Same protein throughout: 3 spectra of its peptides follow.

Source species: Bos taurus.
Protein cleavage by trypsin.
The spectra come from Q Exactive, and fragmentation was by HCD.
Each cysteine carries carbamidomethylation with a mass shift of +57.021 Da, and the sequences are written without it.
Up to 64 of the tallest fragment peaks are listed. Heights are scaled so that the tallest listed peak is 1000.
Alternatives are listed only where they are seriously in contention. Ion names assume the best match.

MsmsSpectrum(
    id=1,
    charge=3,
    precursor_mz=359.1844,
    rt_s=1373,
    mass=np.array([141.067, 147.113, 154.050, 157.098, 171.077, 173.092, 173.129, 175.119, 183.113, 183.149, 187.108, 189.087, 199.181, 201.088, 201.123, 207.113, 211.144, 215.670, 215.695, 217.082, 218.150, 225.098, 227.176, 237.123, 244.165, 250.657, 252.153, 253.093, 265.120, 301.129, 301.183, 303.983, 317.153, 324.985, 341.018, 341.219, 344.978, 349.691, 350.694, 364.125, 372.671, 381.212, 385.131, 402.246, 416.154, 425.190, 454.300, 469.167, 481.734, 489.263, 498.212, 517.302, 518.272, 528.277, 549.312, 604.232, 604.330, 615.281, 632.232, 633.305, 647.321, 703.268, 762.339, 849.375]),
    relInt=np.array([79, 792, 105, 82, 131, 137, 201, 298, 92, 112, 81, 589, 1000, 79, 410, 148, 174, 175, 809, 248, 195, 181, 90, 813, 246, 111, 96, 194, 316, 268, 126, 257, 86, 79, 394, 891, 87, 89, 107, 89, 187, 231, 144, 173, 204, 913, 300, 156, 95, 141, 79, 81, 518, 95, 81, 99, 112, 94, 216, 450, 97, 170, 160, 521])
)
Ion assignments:
y1	147.113
y2	218.150
y3	381.212
y4	518.272
y5	633.305
y5++	317.153
y6	762.339
y7	849.375
y7++	425.190
y8++	481.734
b2	227.176
y2-NH3	201.123
y5-H2O	615.281
y6-H2O++	372.671
a2	199.181
int. DHY	416.154
int. SEDH	469.167
Assignment: LISEDHYAK
Confidence: confident, 99%

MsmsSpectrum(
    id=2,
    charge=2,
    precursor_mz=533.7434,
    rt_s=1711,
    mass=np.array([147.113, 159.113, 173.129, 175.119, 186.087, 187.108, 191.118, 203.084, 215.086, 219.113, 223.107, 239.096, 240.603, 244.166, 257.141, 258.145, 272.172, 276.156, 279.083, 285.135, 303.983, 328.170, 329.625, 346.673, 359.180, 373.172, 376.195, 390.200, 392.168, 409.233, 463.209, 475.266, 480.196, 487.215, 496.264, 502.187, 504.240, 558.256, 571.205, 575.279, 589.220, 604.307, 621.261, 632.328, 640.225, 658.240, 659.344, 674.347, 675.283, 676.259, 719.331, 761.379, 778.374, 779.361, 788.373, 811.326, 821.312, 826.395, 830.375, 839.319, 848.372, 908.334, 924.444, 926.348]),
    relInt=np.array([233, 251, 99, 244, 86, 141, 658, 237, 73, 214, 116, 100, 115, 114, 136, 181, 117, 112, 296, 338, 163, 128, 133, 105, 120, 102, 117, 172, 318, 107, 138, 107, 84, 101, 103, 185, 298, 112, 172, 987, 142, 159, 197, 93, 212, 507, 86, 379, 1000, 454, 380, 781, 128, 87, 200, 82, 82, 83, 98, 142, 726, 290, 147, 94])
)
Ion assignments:
y1	175.119
y3	376.195
y4	475.266
y5	604.307
y6	719.331
y7	848.372
b2	219.113
y7-H2O	830.375
a2	191.118
Assignment: AFEDEVNSR
Confidence: confident, 99%
Probable second peptide in the scan: HFGCSSYSVANNEK [z=3] - y1 147.113, y2 276.156, b2 285.135, y3 390.200, b4 502.187, y4 504.240, y5 575.279, b5 589.220, y6 674.347, y7 761.379, b7 839.319, y8 924.444, b8 926.348

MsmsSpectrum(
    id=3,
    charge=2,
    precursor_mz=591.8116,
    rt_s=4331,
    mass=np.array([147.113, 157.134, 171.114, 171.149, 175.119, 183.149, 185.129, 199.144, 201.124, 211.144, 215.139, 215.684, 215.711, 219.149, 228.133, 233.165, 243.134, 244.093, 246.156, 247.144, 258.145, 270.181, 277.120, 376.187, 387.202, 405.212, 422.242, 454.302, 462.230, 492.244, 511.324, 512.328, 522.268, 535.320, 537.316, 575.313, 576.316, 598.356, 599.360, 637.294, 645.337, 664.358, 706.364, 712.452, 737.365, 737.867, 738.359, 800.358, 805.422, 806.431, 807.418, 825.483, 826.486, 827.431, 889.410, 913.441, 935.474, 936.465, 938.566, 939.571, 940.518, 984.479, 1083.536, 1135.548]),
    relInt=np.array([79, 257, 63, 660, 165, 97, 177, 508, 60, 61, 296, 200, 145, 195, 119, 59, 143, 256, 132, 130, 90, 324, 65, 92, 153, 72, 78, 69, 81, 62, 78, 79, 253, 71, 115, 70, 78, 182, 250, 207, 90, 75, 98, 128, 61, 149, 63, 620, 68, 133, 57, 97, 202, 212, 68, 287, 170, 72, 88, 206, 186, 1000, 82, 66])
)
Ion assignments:
y1	175.119
y2	246.156
y4	522.268
y5	637.294
y6	800.358
y7	913.441
y8	984.479
b2	199.144
b3	270.181
a2	171.149
int. AL-CO	157.134
int. VA	171.114
int. AL	185.129
int. FE	277.120
Assignment: VVALYDFEAR
Confidence: confident, 99%
Probable second peptide in the scan: EILNISGPPLK [z=2] - y1 147.113, b2 243.134, y4 454.302, y5 511.324, y6 598.356, y8 825.483, y9 938.566

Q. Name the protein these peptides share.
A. Spectrin alpha chain, erythrocytic 1 (SPTA1, F1MMQ8).